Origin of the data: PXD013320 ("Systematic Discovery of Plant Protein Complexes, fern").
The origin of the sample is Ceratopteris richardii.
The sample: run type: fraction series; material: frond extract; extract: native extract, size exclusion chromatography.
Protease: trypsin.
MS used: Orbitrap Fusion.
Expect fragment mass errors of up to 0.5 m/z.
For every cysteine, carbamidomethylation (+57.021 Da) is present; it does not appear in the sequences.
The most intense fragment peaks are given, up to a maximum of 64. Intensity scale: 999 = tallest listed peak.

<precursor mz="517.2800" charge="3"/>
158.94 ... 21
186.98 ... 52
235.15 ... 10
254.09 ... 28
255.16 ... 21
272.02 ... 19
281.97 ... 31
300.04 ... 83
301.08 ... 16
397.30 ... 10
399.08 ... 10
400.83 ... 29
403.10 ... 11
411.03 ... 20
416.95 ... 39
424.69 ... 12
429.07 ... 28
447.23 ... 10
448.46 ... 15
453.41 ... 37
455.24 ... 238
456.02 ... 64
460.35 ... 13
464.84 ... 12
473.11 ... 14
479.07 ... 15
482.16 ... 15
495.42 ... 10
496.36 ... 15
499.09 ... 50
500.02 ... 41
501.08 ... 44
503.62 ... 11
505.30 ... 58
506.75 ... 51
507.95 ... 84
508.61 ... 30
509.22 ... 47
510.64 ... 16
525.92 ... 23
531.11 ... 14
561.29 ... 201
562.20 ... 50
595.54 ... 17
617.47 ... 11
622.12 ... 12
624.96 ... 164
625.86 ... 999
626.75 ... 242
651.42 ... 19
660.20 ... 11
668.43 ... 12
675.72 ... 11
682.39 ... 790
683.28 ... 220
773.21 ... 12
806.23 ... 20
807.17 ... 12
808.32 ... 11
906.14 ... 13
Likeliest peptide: DAIEAPFLASYKPK (strong)
Precursor mass error: -0.4 ppm | Intensity explained: 62% | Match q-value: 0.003 | From protein: Calnexin (KP509_17G045700, A0A8T2SXH7) | Position in protein: 429-442 | Protein's organism: Ceratopteris richardii
Peak assignments: 158.94 [a2]; 186.98 [b2]; 281.97 [b3-H2O]; 300.04 [b3]; 429.07 [b4]; 455.24 [y12+++]; 507.95 [b10++]; 525.92 [y9++]; 561.29 [y10++]; 625.86 [y11++]; 682.39 [y12++]; 806.23 [y7]; 807.17 [y7 M+1]